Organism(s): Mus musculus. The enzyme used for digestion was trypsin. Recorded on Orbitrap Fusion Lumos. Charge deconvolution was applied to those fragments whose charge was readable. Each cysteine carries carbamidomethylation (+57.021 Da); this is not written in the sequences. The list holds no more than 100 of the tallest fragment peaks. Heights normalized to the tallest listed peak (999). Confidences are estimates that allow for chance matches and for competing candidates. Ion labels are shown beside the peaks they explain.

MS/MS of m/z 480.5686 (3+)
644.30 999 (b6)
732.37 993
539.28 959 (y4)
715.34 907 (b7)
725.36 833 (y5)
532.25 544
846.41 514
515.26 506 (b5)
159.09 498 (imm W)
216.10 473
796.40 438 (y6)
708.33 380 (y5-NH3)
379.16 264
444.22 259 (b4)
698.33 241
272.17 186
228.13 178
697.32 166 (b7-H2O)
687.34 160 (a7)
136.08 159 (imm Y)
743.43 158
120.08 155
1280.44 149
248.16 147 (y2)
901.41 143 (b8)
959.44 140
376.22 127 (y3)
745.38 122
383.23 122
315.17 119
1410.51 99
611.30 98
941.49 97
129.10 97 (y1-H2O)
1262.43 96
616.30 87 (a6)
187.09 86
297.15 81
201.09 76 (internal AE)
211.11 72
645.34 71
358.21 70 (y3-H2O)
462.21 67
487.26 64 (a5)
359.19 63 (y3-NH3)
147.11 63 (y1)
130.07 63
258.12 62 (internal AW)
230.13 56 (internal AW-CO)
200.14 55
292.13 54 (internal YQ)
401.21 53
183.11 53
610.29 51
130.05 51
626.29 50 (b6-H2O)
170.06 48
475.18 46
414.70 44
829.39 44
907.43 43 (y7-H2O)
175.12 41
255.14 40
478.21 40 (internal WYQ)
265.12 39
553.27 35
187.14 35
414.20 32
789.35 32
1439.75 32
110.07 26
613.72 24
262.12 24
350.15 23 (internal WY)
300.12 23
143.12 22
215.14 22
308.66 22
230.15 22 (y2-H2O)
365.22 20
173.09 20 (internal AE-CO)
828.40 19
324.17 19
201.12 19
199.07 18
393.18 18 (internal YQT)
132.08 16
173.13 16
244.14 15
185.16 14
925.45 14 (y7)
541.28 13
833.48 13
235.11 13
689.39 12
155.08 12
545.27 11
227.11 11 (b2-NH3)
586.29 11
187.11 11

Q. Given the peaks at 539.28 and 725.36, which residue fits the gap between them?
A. Gap of 186.08 observed, consistent with residue mass 186.08 for tryptophan (W).

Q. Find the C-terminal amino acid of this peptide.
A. K, that is, lysine.

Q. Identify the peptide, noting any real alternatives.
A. SRAEAEAWYQTK
Estimated confidence: secure

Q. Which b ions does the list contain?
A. b4, b5, b6, b7 and b8.

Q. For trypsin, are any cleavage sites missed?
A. Number missed: 1, directly after R2.

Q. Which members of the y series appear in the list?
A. y1, y2, y3, y4, y5, y6 and y7.

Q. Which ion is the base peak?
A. The peak at m/z 644.30 is assigned to b6, which represents the first 6 residues (SRAEAE), charge 1+.